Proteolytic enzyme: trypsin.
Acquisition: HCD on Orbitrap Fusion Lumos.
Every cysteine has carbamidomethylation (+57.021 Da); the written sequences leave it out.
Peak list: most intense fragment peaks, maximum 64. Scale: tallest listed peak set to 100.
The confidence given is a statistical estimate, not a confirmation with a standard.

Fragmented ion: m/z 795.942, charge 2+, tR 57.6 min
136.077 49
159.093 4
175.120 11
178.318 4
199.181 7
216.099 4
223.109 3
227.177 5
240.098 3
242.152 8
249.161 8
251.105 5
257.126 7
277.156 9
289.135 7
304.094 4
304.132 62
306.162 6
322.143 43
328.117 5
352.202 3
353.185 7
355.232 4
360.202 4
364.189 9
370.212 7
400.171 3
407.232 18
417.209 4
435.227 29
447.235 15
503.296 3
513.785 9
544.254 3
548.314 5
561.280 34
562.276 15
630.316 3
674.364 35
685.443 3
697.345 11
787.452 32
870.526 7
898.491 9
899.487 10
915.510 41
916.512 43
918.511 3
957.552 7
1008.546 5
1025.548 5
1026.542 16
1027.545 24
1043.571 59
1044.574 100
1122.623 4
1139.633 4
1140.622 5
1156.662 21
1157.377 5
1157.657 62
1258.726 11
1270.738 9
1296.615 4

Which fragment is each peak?
immonium Y at 136.077; y1 at 175.120; internal-LI-CO at 199.181; internal-SY-CO at 223.109; internal-LI at 227.177; internal-IQ at 242.152; internal-YL-CO at 249.161; internal-SY at 251.105; internal-QQ at 257.126; internal-YL at 277.156; b3-H2O at 304.132; b3 at 322.143; y3 at 360.202; internal-SYL at 364.189; internal-IQQ at 370.212; a4 at 407.232; b4 at 435.227; y4 at 447.235; y5-NH3 at 544.254; b5 at 548.314; y5 at 561.280; y6 at 674.364; y7 at 787.452; y8-NH3 at 898.491; y8-NH3 13C at 899.487; y8 at 915.510; y8 13C at 916.512; y9-NH3 at 1026.542; y9 at 1043.571; y10-NH3 at 1139.633; y10 at 1156.662

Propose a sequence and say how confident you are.
ASYLIQQLINSNAR (high, 99%)

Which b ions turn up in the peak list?
b3, b4 and b5.

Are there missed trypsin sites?
Missed sites: 0.